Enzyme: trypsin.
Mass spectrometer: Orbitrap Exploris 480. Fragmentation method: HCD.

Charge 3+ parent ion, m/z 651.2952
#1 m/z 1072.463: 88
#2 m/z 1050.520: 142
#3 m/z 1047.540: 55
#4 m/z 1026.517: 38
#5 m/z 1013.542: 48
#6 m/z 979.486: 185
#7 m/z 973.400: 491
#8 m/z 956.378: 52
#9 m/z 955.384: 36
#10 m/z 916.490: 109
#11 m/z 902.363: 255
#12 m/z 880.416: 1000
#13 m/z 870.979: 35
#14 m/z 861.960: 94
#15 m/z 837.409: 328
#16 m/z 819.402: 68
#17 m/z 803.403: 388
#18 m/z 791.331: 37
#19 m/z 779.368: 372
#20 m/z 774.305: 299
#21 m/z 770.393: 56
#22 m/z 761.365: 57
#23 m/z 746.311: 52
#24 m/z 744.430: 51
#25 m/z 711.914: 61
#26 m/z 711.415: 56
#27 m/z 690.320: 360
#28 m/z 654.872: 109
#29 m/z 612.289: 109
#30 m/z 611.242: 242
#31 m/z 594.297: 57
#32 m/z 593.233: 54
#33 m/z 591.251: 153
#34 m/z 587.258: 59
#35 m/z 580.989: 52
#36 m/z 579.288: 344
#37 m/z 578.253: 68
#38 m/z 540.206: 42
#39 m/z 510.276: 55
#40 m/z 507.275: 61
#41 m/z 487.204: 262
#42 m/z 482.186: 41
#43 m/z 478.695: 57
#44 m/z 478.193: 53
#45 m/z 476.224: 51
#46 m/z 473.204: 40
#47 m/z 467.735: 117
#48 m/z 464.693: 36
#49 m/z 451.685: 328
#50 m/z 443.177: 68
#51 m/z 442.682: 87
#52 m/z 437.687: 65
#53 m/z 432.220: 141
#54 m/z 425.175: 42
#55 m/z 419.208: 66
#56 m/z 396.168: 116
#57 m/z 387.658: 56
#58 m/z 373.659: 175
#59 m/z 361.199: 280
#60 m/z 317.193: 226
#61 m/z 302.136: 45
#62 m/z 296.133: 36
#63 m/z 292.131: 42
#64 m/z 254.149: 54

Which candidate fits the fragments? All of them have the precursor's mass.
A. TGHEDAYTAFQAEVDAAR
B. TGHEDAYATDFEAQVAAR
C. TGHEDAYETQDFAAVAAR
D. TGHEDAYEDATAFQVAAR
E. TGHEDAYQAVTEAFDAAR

Option E. Matched b and y ions per candidate: 8 for A, 7 for B, 7 for C, 7 for D and 19 for E.

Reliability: very high, 99%
Peak annotations: {"317.193": "y3", "432.220": "y4", "579.288": "y5", "779.368": "y7", "880.416": "y8", "979.486": "y9", "1050.520": "y10", "296.133": "b3", "425.175": "b4", "540.206": "b5", "611.242": "b6", "774.305": "b7", "387.658": "b7++", "902.363": "b8", "451.685": "b8++", "973.400": "b9", "487.204": "b9++", "1072.463": "b10", "587.258": "b11++", "761.365": "y7-H2O", "593.233": "b6-H2O", "442.682": "b8-H2O++", "955.384": "b9-H2O", "956.378": "b9-NH3", "478.695": "b9-NH3++", "578.253": "b11-H2O++", "746.311": "a7", "292.131": "int YQ", "302.136": "int TEA", "478.193": "int DAYQ"}